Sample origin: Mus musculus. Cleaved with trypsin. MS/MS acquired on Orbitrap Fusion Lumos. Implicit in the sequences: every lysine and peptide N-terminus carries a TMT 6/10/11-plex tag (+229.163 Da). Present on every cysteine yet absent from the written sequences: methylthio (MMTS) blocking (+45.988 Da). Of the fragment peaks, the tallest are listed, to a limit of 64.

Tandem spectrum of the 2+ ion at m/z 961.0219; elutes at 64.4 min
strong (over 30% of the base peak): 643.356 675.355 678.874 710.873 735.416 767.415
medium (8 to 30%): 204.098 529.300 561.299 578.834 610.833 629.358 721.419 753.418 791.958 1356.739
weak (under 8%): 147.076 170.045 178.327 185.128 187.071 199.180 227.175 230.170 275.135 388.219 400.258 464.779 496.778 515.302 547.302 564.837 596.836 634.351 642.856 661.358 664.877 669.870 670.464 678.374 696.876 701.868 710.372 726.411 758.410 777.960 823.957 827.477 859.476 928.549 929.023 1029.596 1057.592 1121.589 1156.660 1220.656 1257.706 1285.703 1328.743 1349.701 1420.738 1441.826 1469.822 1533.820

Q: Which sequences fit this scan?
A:
- M[Oxidation]KEEEVEALLAGQ: very high, 99%

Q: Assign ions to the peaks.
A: b(8)^2+ 710.87; b(7)^2+ 675.36; b(9)^2+ 767.42; b(6)^2+ 610.83; y(2) 204.10; b(8)-64 1356.74; b(10)^2+ 823.96; y(1) 147.08; b(7)-64 1285.70; b(5)-64 1057.59; tag ion 230.17; b(9)-64 1469.82; b(8) 1420.74; b(6)-64 1156.66; y(2)-17 187.07; y(3) 275.14; b(8)-18^2+ 701.87; b(7) 1349.70; b(4)-64 928.55; b(9) 1533.82; b(5) 1121.59; y(4) 388.22; AL internal 185.13; LL internal 227.18; b(11)^2+ 859.48; parent-64^2+ 929.02; b(6) 1220.66; b(9)-18^2+ 758.41; LL-28 internal 199.18; b(2)-64 670.46

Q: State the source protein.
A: Myosin light chain 1/3, skeletal muscle isoform (Myl1, P05977), residues 157 to 169.

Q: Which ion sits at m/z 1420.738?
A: For m/z 1420.738, the assignment is b(8): the first 8 residues (MKEEEVEA), charge 1+.